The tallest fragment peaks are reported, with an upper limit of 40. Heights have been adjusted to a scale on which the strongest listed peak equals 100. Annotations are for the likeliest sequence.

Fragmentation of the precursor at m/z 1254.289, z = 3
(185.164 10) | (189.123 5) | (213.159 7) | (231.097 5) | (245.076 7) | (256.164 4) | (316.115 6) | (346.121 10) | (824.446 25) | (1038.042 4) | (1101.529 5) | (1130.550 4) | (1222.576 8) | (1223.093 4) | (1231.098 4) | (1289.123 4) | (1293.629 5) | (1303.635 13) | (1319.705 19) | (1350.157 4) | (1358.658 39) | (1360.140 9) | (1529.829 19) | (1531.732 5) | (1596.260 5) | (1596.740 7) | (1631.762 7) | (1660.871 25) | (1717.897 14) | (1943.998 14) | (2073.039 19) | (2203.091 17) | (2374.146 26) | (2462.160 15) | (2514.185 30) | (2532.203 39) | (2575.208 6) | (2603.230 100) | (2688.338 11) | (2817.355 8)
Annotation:
y2 189.123
b3 256.164
b7 824.446
b12 1319.705
b14 1529.829
b15 1660.871
b16 1717.897
b18 1943.998
b19 2073.039
b20 2+ 1101.529
b22 2374.146
b23 2+ 1231.098
b24 2532.203
b25 2603.230
b26 2+ 1358.658
b27 2817.355
b23-NH3 2+ 1222.576
b24-H2O 2514.185
b25-NH3 2+ 1293.629
b26-NH3 2+ 1350.157
int. VL-CO 185.164
int. VL 213.159
int. TE 231.097
int. ED 245.076
int. EEG 316.115
int. TED 346.121
Potential peptides:
- AALFQHRPPGPFPIMGPEEEGDSAAITEDEAVLVLG 90%
Formula: C168H258N42O54S | Backbone bonds with an ion: 16 of 35 | Precursor neutral mass: 3759.845 Da

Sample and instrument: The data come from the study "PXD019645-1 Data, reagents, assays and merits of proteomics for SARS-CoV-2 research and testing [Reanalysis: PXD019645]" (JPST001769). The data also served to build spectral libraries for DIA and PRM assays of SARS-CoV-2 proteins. Digestion was done with trypsin. Instrument = Orbitrap Fusion Lumos.